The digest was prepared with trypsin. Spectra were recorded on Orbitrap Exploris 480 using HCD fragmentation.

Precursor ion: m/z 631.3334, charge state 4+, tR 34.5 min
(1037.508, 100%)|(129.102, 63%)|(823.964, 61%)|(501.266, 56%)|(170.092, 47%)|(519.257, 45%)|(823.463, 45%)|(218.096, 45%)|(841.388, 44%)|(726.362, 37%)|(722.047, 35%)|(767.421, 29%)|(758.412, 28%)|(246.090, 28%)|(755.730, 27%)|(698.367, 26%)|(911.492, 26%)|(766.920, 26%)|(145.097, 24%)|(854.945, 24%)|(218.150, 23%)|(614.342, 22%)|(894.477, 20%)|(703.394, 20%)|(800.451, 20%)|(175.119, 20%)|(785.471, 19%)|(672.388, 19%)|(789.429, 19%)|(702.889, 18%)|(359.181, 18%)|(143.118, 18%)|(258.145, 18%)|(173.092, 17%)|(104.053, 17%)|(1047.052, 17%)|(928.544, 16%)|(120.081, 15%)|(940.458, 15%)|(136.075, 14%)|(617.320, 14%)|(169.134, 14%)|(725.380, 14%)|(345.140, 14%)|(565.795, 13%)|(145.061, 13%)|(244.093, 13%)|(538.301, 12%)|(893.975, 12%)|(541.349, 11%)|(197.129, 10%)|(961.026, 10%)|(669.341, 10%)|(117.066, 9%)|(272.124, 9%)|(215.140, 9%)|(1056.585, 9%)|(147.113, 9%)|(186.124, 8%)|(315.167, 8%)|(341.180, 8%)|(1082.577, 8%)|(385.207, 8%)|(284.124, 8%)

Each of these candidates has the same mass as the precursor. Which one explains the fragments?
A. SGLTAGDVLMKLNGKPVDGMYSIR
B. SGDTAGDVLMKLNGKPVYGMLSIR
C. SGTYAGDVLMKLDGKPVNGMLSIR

Best fit: A
b and y ions matched: 20 for A, 2 for B and 2 for C.

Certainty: high
Annotated peaks: imm M (104.053) | a(2) (117.066) | imm Y (136.075) | b(2) (145.061) | y(1) (175.119) | int. AGD (244.093) | b(3) (258.145) | int. GDV (272.124) | b(4)-H2O (341.180) | int. TAGD (345.140) | int. GDVL (385.207) | y(9)++ (519.257) | y(4) (538.301) | y(5) (669.341) | y(19)+++ (698.367) | y(20)+++ (722.047) | y(13)++ (725.380) | y(6) (726.362) | y(21)+++ (755.730) | y(14)++ (789.429) | y(7) (841.388) | y(15)++ (854.945) | y(16)++ (911.492) | y(8) (940.458) | y(17)++ (961.026) | y(9) (1037.508) | y(19)++ (1047.052) | y(20)++ (1082.577)